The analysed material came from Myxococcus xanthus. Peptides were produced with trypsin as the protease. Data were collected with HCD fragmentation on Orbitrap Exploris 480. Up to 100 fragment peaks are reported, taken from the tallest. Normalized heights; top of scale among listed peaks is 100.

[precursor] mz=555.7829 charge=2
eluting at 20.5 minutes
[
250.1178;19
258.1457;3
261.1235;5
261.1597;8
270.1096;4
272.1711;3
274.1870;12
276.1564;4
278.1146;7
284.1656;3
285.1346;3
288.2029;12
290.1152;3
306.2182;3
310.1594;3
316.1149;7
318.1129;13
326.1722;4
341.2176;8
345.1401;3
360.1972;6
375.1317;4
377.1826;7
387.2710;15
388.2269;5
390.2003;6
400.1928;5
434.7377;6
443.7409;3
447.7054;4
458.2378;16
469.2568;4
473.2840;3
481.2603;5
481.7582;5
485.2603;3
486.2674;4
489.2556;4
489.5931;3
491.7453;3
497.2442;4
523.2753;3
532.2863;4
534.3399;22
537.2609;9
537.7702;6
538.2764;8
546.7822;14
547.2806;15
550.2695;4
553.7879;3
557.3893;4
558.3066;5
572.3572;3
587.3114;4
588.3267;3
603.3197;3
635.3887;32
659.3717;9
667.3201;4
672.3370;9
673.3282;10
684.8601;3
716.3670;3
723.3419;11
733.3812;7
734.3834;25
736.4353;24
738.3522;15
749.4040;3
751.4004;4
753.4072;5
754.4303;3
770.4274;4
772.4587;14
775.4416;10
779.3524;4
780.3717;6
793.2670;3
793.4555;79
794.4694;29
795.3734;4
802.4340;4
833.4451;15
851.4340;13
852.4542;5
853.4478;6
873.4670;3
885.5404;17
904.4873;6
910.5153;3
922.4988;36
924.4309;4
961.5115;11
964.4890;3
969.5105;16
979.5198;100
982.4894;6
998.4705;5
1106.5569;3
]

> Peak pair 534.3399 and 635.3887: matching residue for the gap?
Peak-to-peak difference 101.0488; matches threonine (T), residue mass 101.0477.

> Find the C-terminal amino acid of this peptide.
Residue: arginine (R).

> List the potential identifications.
MGEGTTFVIR [firm]

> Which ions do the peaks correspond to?
288.20 is y2, 387.27 is y3, 534.34 is y4, 635.39 is y5, 736.44 is y6, 793.46 is y7, 922.50 is y8, 979.52 is y9, 318.11 is b3, 375.13 is b4, 775.44 is y7-H2O, 388.23 is y7-H2O²⁺, 904.49 is y8-H2O, 961.51 is y9-H2O, 481.26 is y9-H2O²⁺, 290.12 is a3, 546.78 is parent-H2O²⁺, 345.14 is int(GEGT), 481.76 is y9-H2O²⁺ isotope, 547.28 is parent-H2O²⁺ isotope

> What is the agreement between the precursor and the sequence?
Theoretical m/z 555.7842; mass error -2.4 ppm.

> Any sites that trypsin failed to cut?
It has none.